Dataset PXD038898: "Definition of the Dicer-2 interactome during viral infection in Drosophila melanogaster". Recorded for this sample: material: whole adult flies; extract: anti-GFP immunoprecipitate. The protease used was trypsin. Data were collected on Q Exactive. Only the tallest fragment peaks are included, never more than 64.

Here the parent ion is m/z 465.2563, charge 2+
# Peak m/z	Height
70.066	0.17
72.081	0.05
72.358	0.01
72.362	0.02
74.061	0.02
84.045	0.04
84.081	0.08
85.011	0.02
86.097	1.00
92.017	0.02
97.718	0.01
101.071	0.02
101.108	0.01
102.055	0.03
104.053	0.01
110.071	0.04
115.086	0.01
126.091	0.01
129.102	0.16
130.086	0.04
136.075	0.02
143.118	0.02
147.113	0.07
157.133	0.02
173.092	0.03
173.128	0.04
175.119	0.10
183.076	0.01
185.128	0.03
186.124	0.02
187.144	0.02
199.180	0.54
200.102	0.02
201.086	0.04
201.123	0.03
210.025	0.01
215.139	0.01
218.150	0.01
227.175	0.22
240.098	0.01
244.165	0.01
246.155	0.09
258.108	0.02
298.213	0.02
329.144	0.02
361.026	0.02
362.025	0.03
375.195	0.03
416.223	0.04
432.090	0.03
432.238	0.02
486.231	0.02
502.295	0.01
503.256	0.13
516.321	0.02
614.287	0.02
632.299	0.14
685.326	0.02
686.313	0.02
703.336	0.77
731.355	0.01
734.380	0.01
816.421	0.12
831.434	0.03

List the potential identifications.
LLAEQEAR
Reliability: 99%

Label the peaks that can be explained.
E-18 immonium 84.045, L/I immonium 86.097, Q immonium 101.071, E immonium 102.055, internal-LA-28 157.133, internal-AE-28 173.092, y1 175.119, internal-AE-18 183.076, internal-LA 185.128, a2 199.180, internal-AE 201.086, b2 227.175, internal-EQ-18 240.098, y2 246.155, internal-EQ 258.108, b3 298.213, internal-AEQ 329.144, y3 375.195, y4-17 486.231, y4 503.256, y5-18 614.287, y5 632.299, y6-18 685.326, y6-17 686.313, y6 703.336, y7 816.421

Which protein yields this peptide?
Cell division cycle 5, isoform A (Cdc5, Q9W0R0), residues 524 to 531.

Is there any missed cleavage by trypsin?
Zero.

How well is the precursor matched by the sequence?
The calculated m/z equals 465.2562; accordingly, the error equals +0.3 ppm.

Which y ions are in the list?
y1, y2, y3, y4, y5, y6 and y7.